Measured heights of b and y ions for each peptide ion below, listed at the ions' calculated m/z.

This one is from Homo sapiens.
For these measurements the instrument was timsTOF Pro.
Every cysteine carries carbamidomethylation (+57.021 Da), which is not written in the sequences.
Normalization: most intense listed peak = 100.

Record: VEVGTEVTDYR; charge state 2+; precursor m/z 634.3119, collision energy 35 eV
m/z:338.1823 | int:100 | assignment:y2
m/z:453.2092 | int:31 | assignment:y3
m/z:554.2569 | int:51 | assignment:y4
m/z:653.3253 | int:43 | assignment:y5
m/z:782.3679 | int:55 | assignment:y6
m/z:883.4156 | int:43 | assignment:y7
m/z:940.4371 | int:44 | assignment:y8
m/z:1039.5055 | int:16 | assignment:y9

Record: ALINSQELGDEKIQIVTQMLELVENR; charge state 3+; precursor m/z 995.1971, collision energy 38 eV
m/z:298.2125 | int:48 | assignment:b3
m/z:418.2045 | int:73 | assignment:y3
m/z:499.2875 | int:35 | assignment:b5
m/z:517.2729 | int:36 | assignment:y4
m/z:566.2950 | int:49 | assignment:y9(2+)
m/z:627.3461 | int:58 | assignment:b6
m/z:630.3569 | int:98 | assignment:y5
m/z:706.3750 | int:78 | assignment:b13(2+)
m/z:759.3995 | int:65 | assignment:y6
m/z:770.4043 | int:100 | assignment:b14(2+)
m/z:826.9464 | int:66 | assignment:b15(2+)
m/z:869.4727 | int:42 | assignment:b8
m/z:872.4836 | int:63 | assignment:y7
m/z:876.4805 | int:50 | assignment:b16(2+)
m/z:927.0044 | int:47 | assignment:b17(2+)
m/z:991.0337 | int:85 | assignment:b18(2+)
m/z:1003.5241 | int:44 | assignment:y8
m/z:1029.5486 | int:52 | assignment:y17(2+)
m/z:1056.5540 | int:44 | assignment:b19(2+)
m/z:1058.0593 | int:77 | assignment:y18(2+)
m/z:1113.0959 | int:79 | assignment:b20(2+)
m/z:1114.6014 | int:67 | assignment:y19(2+)
m/z:1131.5826 | int:52 | assignment:y9
m/z:1177.6172 | int:44 | assignment:b21(2+)
m/z:1179.1227 | int:45 | assignment:y20(2+)
m/z:1232.6304 | int:34 | assignment:y10
m/z:1234.1593 | int:55 | assignment:b22(2+)
m/z:1331.6987 | int:51 | assignment:y11
m/z:1343.6895 | int:60 | assignment:y23(2+)
m/z:1348.2147 | int:49 | assignment:b24(2+)
m/z:1572.8414 | int:43 | assignment:y13

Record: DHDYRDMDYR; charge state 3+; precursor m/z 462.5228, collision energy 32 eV
m/z:253.0931 | int:60 | assignment:b2
m/z:338.1823 | int:91 | assignment:y2
m/z:368.1201 | int:66 | assignment:b3
m/z:453.2092 | int:78 | assignment:y3
m/z:467.1796 | int:72 | assignment:b7(2+)
m/z:509.7242 | int:100 | assignment:y7(2+)
m/z:584.2497 | int:16 | assignment:y4
m/z:699.2767 | int:75 | assignment:y5

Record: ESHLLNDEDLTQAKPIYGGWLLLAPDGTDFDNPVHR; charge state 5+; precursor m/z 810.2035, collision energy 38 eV
m/z:312.1779 | int:37 | assignment:y2
m/z:354.1408 | int:46 | assignment:b3
m/z:467.2249 | int:26 | assignment:b4
m/z:508.2990 | int:32 | assignment:y4
m/z:579.2703 | int:100 | assignment:y10(2+)
m/z:580.3090 | int:39 | assignment:b5
m/z:622.3420 | int:42 | assignment:y5
m/z:636.7838 | int:41 | assignment:y11(2+)
m/z:685.3102 | int:92 | assignment:y12(2+)
m/z:694.3519 | int:27 | assignment:b6
m/z:720.8287 | int:62 | assignment:y13(2+)
m/z:737.3689 | int:39 | assignment:y6
m/z:777.3708 | int:78 | assignment:y14(2+)
m/z:809.3788 | int:5 | assignment:b7
m/z:833.9128 | int:47 | assignment:y15(2+)
m/z:884.4373 | int:21 | assignment:y7
m/z:890.4548 | int:46 | assignment:y16(2+)
m/z:902.9574 | int:19 | assignment:b16(2+)
m/z:938.4214 | int:9 | assignment:b8
m/z:984.4891 | int:30 | assignment:b17(2+)
m/z:999.4643 | int:23 | assignment:y8
m/z:1040.5160 | int:5 | assignment:y19(2+)
m/z:1041.5105 | int:39 | assignment:b19(2+)
m/z:1053.4484 | int:29 | assignment:b9
m/z:1134.5502 | int:36 | assignment:b20(2+)
m/z:1157.5334 | int:22 | assignment:y10
m/z:1166.5323 | int:26 | assignment:b10
m/z:1191.0923 | int:30 | assignment:b21(2+)
m/z:1247.6343 | int:27 | assignment:b22(2+)
m/z:1272.5603 | int:25 | assignment:y11
m/z:1369.6132 | int:4 | assignment:y12
m/z:1395.6387 | int:17 | assignment:b12
m/z:1466.6758 | int:23 | assignment:b13
m/z:1594.7708 | int:9 | assignment:b14

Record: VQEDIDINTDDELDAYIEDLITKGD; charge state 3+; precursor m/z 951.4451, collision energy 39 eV
m/z:228.1343 | int:13 | assignment:b2
m/z:319.1612 | int:48 | assignment:y3
m/z:357.1768 | int:47 | assignment:b3
m/z:420.2089 | int:52 | assignment:y4
m/z:472.2038 | int:60 | assignment:b4
m/z:533.2930 | int:29 | assignment:y5
m/z:583.8006 | int:53 | assignment:y10(2+)
m/z:585.2878 | int:100 | assignment:b5
m/z:646.3770 | int:57 | assignment:y6
m/z:700.3148 | int:32 | assignment:b6
m/z:761.4039 | int:63 | assignment:y7
m/z:813.3989 | int:77 | assignment:b7
m/z:890.4465 | int:38 | assignment:y8
m/z:927.4418 | int:36 | assignment:b8
m/z:1003.5306 | int:33 | assignment:y9
m/z:1020.4682 | int:25 | assignment:y18(2+)
m/z:1028.4895 | int:32 | assignment:b9
m/z:1166.5940 | int:20 | assignment:y10
m/z:1237.6311 | int:25 | assignment:y11
m/z:1258.5433 | int:5 | assignment:b11
m/z:1352.6580 | int:13 | assignment:y12
m/z:1465.7421 | int:18 | assignment:y13